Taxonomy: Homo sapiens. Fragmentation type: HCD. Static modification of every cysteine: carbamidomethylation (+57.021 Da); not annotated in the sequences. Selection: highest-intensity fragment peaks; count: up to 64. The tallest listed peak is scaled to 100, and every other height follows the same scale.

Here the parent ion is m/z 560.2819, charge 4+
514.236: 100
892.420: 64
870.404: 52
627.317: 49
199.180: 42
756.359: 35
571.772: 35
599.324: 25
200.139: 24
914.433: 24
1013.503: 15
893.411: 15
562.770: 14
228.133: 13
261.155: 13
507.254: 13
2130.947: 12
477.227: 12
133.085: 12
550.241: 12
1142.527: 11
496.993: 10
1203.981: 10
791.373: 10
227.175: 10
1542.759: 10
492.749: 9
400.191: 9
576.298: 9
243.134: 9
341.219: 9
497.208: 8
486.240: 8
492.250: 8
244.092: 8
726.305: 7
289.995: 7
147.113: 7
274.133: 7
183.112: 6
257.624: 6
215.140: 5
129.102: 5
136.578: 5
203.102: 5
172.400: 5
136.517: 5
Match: RDQNLENLIEVNSHVSENK
Match confidence: 0.99
Mods: none
From protein: Sciellin (SCEL, O95171)
Peak identities:
y1-H2O: 129.102
y1: 147.113
internal LI-CO: 199.180
internal NL-CO: 200.139
internal LE-CO: 215.140
internal LI: 227.175
internal NL: 228.133
internal LE: 243.134
internal DQ: 244.092
b4 2+: 257.624
y2: 261.155
internal NLI: 341.219
b3: 400.191
y4: 477.227
a4: 486.240
b8 2+: 492.250
b8 2+ M+1: 492.749
b4-NH3: 497.208
y9 2+: 507.254
b4: 514.236
y10-H2O 2+: 562.770
y10 2+: 571.772
y5: 576.298
a5: 599.324
b5: 627.317
b6: 756.359
b7: 870.404
y8: 914.433
y9: 1013.503
y10: 1142.527